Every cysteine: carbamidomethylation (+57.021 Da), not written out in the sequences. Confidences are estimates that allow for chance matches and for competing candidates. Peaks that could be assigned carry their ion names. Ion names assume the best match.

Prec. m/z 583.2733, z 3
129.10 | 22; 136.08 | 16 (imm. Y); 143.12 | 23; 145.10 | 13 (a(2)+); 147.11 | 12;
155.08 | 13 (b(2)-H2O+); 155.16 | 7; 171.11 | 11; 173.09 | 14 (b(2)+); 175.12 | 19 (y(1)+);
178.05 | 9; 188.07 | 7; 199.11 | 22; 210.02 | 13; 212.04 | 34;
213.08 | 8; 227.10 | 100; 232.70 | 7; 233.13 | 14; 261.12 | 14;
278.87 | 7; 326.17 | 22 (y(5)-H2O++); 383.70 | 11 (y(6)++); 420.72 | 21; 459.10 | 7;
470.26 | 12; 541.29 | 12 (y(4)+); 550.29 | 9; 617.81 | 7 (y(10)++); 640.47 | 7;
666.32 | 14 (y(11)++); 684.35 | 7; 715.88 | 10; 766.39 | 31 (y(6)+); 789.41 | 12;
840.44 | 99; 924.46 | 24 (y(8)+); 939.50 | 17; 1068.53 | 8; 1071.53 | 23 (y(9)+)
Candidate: ATEDPYFGTPQHTQR - 0.99
Modified residues: none
Formula: C76H110N22O26
Monoisotopic mass: 1746.7962 Da
Error: +1.1 ppm
Share of listed intensity explained: 30%
Bonds covered: 8 of 14

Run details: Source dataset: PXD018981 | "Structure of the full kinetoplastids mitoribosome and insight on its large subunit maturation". Species in the dataset: Leishmania tarentolae and Trypanosoma cruzi cruzi. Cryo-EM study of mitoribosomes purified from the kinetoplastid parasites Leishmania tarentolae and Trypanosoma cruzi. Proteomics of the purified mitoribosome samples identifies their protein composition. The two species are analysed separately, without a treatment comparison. The digestion used trypsin. These spectra were measured on Q Exactive.